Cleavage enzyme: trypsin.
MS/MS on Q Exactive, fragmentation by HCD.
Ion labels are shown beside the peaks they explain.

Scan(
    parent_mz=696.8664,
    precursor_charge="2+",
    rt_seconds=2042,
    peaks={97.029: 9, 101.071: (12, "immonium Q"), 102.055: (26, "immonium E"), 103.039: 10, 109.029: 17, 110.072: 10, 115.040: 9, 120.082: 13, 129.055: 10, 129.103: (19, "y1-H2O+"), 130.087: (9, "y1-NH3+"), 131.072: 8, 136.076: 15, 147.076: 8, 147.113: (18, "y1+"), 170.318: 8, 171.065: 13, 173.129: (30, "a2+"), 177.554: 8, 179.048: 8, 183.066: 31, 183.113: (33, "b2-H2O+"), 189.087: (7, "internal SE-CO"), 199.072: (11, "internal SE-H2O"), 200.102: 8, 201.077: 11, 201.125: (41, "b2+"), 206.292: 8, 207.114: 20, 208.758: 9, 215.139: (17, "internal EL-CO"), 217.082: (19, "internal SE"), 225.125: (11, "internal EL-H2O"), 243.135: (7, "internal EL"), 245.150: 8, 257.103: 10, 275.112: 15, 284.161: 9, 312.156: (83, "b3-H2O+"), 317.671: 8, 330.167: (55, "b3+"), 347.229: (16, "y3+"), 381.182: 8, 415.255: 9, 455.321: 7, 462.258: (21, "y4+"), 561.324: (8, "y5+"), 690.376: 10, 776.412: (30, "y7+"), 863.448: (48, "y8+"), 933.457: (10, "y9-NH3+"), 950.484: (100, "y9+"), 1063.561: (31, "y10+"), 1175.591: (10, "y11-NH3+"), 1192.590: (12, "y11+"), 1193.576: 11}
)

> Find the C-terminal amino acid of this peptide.
Lysine (K)

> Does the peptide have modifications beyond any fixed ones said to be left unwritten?
None to report.

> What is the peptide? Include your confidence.
LSELSSSQVDSLK
Chance of being right: 99%
Other candidates: none in contention